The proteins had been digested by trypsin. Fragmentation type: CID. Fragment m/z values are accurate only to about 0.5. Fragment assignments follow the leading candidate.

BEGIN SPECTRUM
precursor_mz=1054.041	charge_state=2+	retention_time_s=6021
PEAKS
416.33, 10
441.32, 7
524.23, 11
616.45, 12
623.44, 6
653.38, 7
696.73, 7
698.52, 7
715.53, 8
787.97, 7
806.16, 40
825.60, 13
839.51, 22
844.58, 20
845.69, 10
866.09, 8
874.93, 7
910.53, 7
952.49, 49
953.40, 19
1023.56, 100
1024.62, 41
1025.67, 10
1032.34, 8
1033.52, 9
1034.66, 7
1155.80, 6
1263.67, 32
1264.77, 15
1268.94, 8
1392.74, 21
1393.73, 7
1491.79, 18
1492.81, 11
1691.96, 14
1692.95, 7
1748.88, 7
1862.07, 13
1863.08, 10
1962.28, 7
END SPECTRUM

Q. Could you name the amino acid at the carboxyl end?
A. Lysine, symbol K.

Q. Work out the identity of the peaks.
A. a9+ (1023.56), b8+ (952.49), y15++ (806.16), b11+ (1263.67), b7+ (839.51), b12+ (1392.74), y8+ (844.58), b8+ iso1 (953.40), b13+ (1491.79), b11+ iso1 (1264.77), b15+ (1691.96), b17+ (1862.07), y6+ (616.45), b13+ iso1 (1492.81), y8+ iso1 (845.69), y4+ (416.33), b17+ iso1 (1863.08), b9-H2O+ (1033.52), y12+ (1268.94), y7+ (715.53), b16-H2O++ (866.09), b16++ (874.93), b12+ iso1 (1393.73), b5+ (653.38), y7-NH3+ (698.52), b16+ (1748.88), b14-H2O++ (787.97), b15+ iso1 (1692.95), y11+ (1155.80), b11-H2O++ (623.44)

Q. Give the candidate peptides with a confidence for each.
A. {"SYMDRGELVPDEVTVGIVK": "confident, 99%"}

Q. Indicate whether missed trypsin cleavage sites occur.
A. The peptide has 1, after R5.

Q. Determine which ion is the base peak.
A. m/z 1023.56 = a9+; the first 9 residues (SYMDRGELV), charge 1+, minus CO.

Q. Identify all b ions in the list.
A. b5, b7, b8, b11, b12, b13, b15, b16 and b17.

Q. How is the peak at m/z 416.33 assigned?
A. For m/z 416.33, the assignment is y4+: the last 4 residues (GIVK), charge 1+.